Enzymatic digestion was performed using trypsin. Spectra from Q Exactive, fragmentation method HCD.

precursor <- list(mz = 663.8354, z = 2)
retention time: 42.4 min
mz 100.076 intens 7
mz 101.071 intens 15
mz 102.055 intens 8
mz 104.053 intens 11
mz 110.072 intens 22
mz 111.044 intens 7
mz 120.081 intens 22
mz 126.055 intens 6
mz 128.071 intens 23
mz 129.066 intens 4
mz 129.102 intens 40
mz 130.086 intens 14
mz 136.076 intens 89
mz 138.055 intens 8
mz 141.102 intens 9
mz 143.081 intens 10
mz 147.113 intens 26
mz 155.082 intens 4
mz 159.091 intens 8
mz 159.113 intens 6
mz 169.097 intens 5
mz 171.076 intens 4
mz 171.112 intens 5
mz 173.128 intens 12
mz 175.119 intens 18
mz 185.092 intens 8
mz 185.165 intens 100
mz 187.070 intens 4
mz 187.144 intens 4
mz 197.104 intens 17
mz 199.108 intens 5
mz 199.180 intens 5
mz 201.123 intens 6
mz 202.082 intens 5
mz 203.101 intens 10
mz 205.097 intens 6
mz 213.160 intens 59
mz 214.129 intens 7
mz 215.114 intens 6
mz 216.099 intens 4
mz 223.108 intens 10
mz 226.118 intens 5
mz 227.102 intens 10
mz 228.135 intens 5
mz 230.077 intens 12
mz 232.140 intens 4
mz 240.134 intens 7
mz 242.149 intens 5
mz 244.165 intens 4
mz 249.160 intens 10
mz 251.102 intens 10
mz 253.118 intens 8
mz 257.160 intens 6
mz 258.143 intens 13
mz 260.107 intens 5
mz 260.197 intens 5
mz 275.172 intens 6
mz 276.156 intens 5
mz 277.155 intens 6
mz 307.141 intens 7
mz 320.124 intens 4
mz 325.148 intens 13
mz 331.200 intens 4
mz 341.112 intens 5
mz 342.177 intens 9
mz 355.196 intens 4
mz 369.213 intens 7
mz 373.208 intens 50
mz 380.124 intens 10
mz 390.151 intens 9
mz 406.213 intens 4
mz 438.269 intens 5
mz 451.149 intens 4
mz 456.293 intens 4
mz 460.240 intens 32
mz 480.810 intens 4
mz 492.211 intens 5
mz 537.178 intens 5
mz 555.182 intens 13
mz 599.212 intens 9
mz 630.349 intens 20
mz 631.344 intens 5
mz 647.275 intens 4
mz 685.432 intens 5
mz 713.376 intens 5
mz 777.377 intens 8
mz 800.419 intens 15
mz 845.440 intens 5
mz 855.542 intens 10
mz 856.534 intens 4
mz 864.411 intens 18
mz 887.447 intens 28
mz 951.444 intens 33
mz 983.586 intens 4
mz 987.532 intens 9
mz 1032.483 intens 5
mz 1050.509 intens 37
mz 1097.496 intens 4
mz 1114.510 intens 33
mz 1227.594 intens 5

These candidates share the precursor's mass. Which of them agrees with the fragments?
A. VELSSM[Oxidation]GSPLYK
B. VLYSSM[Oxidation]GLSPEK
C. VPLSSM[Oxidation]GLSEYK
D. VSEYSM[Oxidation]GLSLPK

(B)
b and y ions that find a matching peak: 2 for A, 11 for B, 2 for C and 3 for D.

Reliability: almost certain, 99%
Peak assignments: {"102.055": "imm. E", "104.053": "imm. M", "129.102": "y1-H2O", "130.086": "y1-NH3", "136.076": "imm. Y", "147.113": "y1", "171.112": "internal GL", "173.128": "internal LS-CO", "185.092": "internal SP", "185.165": "a2", "199.108": "internal PE-CO", "201.123": "internal LS", "213.160": "b2", "223.108": "internal YS-CO", "227.102": "internal PE", "249.160": "internal LY-CO", "251.102": "internal YS", "258.143": "y2-H2O", "276.156": "y2", "277.155": "internal LY", "355.196": "y3-H2O", "373.208": "y3", "460.240": "y4", "630.349": "y6", "777.377": "y7", "800.419": "y8-CH4SO", "864.411": "y8", "887.447": "y9-CH4SO", "951.444": "y9", "1050.509": "y10-CH4SO", "1114.510": "y10", "1227.594": "y11"}